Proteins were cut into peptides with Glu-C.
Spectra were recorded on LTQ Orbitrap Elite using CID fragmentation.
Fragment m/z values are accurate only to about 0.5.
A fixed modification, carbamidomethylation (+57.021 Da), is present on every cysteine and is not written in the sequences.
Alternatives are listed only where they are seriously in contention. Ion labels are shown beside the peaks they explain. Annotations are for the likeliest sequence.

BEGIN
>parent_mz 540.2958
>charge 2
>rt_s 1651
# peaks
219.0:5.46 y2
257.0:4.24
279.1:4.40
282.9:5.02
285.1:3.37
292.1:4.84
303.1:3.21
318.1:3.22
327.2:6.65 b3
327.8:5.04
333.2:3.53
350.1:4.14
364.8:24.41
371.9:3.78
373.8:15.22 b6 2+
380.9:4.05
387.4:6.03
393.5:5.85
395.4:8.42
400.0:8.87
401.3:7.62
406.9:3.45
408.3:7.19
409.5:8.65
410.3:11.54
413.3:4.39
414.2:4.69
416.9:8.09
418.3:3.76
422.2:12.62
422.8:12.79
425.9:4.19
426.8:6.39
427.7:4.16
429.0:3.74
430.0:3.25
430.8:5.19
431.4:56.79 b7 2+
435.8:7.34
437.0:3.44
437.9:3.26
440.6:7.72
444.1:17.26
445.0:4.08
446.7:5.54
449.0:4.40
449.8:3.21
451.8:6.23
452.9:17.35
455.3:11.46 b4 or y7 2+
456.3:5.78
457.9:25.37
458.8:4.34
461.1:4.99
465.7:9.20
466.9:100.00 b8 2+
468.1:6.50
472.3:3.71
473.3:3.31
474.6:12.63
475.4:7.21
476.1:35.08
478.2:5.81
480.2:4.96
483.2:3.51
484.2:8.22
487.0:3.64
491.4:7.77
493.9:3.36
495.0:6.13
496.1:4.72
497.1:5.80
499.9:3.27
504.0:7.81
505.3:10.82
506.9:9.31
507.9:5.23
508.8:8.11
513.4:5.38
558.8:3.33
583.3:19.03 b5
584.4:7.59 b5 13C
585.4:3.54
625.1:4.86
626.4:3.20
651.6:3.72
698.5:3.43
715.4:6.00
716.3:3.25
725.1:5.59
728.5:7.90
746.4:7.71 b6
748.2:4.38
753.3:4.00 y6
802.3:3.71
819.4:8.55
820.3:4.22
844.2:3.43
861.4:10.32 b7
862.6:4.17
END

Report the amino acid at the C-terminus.
E = glutamate.

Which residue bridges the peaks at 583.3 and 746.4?
Here the gap is 163.1, a match for tyrosine (Y) with its residue mass of 163.1.

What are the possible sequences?
  IGRKKYDAE, 99%

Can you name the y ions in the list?
y2 and y6.

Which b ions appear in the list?
b3, b5, b6, b7 and b8.

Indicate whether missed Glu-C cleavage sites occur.
No, none.

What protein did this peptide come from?
Phosphoribosylglycinamide formyltransferase (ade5, Q9UUK7), residues 73 to 81.